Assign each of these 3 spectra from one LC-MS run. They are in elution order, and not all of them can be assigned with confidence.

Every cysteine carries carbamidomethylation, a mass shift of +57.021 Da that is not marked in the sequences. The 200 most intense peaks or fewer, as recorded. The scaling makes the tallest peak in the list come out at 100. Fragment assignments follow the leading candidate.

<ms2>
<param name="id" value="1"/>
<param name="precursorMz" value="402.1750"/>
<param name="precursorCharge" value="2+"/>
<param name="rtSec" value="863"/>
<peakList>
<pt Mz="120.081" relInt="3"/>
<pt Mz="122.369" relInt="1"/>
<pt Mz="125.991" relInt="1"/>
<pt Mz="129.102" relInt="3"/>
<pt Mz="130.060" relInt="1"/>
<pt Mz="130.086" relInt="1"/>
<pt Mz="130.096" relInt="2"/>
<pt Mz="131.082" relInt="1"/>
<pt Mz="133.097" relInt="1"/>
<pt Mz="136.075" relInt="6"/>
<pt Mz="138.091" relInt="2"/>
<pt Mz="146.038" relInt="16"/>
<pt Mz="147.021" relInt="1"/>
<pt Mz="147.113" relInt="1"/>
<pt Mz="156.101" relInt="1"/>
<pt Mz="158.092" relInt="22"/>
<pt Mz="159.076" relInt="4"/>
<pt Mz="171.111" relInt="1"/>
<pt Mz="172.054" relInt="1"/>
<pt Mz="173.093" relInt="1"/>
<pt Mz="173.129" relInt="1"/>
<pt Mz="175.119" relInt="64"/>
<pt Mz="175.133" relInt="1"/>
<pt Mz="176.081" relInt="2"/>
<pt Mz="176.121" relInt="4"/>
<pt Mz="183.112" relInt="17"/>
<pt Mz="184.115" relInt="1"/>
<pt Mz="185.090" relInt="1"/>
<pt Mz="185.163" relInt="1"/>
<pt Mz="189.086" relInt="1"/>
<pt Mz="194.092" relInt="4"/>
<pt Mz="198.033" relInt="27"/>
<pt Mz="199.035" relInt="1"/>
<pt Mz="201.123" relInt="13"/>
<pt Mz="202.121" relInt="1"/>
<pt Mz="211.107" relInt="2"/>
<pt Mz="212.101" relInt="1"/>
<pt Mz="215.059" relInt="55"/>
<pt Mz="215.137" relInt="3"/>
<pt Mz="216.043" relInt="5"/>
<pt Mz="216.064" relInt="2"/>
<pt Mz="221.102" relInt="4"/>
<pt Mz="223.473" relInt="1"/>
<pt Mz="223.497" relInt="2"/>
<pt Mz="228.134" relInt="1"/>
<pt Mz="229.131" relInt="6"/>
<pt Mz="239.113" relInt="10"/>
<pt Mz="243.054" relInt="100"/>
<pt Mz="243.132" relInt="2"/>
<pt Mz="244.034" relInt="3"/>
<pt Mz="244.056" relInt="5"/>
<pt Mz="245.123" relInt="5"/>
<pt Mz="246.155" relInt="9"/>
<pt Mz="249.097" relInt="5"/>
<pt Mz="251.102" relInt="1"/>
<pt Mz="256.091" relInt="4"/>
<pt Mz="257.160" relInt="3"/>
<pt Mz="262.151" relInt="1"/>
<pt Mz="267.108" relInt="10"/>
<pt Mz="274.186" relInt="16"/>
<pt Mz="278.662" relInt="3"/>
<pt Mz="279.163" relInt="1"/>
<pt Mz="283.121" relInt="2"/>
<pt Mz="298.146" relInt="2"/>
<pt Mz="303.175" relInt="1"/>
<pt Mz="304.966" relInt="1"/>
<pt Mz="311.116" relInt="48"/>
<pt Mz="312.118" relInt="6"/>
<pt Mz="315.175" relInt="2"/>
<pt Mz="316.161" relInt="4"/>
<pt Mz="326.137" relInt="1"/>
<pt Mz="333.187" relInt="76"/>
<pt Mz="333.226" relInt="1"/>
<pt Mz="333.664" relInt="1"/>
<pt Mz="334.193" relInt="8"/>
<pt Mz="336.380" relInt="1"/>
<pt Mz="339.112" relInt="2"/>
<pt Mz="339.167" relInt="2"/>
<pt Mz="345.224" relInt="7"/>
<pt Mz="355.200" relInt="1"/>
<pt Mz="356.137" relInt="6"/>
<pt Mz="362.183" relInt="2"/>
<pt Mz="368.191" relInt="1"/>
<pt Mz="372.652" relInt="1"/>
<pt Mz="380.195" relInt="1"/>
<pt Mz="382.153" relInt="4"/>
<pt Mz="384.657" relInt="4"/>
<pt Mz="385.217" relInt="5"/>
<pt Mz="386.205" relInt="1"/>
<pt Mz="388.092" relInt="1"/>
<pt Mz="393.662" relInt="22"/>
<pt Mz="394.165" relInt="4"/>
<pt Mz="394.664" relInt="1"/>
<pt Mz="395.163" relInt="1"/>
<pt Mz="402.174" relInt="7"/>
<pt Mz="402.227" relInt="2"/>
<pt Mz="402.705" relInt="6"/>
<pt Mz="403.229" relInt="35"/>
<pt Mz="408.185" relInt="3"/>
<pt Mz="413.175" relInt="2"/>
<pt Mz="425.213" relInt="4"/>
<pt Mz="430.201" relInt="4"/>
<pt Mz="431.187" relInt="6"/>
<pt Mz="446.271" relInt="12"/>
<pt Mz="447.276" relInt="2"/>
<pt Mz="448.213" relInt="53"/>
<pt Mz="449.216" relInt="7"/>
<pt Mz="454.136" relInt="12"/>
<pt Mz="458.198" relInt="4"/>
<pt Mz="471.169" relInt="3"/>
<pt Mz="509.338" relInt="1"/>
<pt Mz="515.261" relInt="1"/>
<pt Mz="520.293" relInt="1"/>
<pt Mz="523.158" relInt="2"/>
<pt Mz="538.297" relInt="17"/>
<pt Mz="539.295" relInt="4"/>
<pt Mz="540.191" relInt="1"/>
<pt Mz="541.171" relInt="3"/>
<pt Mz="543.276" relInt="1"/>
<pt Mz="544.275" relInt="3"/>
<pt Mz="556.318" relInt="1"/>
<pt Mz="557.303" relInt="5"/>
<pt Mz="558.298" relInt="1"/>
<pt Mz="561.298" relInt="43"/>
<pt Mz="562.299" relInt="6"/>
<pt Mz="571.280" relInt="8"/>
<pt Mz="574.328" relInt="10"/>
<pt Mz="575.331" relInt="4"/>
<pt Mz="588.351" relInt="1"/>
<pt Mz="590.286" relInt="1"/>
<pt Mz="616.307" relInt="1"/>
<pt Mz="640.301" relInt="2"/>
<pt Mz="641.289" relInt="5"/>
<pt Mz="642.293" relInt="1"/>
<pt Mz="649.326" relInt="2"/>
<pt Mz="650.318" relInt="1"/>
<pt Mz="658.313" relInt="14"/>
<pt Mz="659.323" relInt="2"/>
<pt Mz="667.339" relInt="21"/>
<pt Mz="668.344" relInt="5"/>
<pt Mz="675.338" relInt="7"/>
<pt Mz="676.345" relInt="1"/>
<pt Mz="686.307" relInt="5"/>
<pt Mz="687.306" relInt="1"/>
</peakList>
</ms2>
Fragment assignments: no assignments
Proposed sequence: no confident match

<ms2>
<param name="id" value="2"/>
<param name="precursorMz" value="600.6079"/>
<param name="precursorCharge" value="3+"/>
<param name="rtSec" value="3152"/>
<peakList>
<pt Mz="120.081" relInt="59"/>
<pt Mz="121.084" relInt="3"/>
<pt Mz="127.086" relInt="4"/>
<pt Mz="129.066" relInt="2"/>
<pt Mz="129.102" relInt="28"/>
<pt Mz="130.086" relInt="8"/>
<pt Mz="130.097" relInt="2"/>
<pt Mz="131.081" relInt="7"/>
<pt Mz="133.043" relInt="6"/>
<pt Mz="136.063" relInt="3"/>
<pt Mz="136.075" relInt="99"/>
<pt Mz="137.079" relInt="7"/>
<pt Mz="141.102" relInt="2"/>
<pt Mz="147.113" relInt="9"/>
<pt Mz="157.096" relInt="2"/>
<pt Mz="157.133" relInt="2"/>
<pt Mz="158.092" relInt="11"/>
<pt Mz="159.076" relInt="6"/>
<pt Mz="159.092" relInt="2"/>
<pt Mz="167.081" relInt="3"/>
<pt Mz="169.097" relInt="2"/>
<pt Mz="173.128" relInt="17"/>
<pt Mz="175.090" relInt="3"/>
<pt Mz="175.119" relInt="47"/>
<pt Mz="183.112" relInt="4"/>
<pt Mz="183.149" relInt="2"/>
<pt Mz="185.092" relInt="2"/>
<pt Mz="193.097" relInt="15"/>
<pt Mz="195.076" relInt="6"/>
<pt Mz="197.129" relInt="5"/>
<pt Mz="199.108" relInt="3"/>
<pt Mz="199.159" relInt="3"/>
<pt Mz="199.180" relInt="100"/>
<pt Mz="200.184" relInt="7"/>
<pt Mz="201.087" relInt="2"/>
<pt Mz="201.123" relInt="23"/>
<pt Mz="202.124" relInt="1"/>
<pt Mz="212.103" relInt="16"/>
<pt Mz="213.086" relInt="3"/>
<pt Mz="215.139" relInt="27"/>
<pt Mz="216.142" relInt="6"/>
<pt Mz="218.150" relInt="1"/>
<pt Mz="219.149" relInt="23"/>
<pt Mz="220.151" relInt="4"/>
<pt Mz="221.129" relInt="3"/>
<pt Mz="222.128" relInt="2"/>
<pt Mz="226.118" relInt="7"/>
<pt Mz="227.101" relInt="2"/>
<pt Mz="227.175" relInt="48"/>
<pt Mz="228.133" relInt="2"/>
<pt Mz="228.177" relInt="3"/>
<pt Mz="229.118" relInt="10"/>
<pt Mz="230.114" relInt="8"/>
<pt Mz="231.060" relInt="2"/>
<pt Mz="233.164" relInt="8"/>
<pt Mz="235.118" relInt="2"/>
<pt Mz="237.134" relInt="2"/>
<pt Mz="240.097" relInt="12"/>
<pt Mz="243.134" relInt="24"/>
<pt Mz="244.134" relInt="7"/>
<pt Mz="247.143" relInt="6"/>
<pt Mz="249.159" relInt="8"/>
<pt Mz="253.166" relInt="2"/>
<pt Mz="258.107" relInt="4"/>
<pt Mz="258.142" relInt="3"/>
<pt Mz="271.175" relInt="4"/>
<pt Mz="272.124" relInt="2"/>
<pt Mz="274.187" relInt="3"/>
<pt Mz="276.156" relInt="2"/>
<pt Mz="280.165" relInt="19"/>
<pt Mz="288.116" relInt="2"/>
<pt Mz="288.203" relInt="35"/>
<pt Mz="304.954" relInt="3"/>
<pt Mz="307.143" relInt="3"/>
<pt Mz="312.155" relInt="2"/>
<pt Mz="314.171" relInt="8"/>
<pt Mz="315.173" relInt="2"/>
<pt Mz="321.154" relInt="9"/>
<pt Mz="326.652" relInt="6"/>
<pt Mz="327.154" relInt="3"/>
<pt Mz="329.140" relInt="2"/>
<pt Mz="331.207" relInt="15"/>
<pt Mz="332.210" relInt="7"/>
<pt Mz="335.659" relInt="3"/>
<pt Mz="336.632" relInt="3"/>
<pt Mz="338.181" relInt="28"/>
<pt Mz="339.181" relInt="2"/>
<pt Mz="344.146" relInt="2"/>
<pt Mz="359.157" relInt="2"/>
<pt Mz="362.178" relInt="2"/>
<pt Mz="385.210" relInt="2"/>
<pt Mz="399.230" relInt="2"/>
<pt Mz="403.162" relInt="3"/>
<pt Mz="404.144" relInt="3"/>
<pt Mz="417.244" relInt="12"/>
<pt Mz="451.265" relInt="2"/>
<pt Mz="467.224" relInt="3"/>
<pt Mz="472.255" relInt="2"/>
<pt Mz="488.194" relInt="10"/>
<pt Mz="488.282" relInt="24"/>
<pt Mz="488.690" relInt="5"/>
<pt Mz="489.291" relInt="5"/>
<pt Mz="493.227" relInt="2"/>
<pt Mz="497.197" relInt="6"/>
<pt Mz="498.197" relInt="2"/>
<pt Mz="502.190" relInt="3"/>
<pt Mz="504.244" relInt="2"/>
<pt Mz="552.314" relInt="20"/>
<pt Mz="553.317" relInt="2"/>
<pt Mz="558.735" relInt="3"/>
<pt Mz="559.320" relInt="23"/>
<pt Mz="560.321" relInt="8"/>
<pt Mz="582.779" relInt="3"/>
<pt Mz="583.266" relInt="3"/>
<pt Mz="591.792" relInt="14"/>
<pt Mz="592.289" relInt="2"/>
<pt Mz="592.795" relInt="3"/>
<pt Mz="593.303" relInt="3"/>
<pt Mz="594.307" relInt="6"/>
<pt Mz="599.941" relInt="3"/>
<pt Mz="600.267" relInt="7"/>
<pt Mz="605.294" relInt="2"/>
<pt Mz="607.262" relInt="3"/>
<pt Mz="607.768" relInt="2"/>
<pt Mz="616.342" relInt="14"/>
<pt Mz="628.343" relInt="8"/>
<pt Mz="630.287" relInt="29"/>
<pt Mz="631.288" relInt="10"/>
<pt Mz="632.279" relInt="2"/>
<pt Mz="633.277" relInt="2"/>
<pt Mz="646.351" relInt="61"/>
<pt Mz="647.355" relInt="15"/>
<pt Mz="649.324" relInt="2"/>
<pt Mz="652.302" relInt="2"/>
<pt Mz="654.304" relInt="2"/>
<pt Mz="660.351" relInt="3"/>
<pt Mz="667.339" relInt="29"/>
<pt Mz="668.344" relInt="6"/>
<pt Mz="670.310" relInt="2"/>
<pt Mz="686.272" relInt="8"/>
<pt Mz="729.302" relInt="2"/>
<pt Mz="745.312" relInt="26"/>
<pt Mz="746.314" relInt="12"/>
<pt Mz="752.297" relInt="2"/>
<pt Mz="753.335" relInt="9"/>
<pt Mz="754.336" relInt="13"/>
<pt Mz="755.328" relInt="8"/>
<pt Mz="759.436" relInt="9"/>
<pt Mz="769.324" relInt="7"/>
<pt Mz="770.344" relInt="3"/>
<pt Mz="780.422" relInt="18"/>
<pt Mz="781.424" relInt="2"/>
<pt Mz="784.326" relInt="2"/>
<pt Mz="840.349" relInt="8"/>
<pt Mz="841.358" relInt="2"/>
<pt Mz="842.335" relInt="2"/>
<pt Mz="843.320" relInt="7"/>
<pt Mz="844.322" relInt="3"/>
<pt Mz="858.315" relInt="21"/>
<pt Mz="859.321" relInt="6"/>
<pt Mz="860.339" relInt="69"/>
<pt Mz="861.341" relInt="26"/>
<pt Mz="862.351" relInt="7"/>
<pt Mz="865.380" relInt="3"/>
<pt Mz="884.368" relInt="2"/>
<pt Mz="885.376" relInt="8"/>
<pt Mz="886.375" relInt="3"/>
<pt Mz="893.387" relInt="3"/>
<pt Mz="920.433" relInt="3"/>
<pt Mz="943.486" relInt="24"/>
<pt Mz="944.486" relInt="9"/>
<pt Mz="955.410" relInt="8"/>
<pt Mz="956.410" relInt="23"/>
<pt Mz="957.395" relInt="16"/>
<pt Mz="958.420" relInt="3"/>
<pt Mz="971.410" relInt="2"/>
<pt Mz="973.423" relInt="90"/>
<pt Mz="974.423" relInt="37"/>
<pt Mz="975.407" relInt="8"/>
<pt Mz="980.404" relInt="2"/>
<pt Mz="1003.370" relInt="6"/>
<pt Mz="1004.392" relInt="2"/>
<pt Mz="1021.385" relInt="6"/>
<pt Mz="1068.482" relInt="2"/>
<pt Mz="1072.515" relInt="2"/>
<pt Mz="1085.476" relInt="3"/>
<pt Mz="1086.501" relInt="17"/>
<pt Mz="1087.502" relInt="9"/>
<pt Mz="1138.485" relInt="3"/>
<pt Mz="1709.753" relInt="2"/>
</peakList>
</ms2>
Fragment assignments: no assignments
Proposed sequence: unassigned
Part of the spectrum fits: QEYLDTLYR [z=2] - y1 (175.12); b2 (258.11); y2 (338.18); y3 (451.27); y4 (552.31); y5 (667.34); y6 (780.42); y7 (943.49)

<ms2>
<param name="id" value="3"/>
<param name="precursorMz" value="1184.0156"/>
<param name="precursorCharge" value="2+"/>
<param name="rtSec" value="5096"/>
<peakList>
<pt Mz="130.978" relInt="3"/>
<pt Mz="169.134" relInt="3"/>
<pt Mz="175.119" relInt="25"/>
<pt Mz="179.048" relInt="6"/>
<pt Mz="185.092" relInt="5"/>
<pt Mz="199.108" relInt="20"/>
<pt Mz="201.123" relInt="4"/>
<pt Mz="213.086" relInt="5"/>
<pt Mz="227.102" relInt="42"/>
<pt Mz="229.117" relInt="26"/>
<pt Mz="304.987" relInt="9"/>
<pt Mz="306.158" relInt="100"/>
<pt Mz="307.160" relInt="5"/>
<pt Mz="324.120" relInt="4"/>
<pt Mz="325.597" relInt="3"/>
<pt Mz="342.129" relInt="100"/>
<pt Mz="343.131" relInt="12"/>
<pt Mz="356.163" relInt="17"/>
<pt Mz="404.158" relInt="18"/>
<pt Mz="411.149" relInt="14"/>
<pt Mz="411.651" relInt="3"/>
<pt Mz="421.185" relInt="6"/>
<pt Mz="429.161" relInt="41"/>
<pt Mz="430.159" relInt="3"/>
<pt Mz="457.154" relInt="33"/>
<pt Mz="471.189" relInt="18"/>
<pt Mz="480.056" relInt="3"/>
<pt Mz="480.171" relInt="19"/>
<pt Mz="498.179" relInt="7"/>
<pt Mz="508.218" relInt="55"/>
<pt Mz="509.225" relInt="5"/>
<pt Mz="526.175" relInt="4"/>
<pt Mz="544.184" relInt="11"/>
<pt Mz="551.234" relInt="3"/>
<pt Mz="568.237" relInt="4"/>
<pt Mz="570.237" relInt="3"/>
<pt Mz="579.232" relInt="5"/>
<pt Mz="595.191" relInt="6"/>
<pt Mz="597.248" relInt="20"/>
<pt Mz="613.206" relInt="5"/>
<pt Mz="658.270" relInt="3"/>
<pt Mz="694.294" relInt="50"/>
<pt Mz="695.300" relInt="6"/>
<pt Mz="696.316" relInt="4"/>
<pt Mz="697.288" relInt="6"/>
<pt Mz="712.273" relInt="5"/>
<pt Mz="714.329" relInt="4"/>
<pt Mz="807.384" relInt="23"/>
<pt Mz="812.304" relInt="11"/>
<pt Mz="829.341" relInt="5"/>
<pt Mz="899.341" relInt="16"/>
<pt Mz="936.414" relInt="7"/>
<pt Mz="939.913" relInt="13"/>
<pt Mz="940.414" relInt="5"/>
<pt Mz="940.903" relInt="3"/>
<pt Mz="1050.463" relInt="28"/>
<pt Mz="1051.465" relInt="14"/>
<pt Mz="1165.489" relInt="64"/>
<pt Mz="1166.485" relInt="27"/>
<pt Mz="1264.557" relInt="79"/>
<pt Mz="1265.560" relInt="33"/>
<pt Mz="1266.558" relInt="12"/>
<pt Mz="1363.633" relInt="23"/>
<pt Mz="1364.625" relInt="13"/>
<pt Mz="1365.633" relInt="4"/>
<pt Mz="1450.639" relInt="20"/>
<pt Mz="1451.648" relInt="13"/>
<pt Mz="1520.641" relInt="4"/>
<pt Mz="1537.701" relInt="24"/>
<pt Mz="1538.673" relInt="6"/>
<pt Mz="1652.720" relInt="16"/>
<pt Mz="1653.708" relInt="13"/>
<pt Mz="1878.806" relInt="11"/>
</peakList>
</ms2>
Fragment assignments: no assignments
Proposed sequence: unidentified

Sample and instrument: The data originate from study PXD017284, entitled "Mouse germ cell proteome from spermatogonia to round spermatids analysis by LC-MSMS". organism=Mus musculus. Conditions of this sample: material: male germ cells; time: round spermatids; fraction: fraction 1. Digestion protease: trypsin. Fragmentation: HCD; instrument: Q Exactive HF.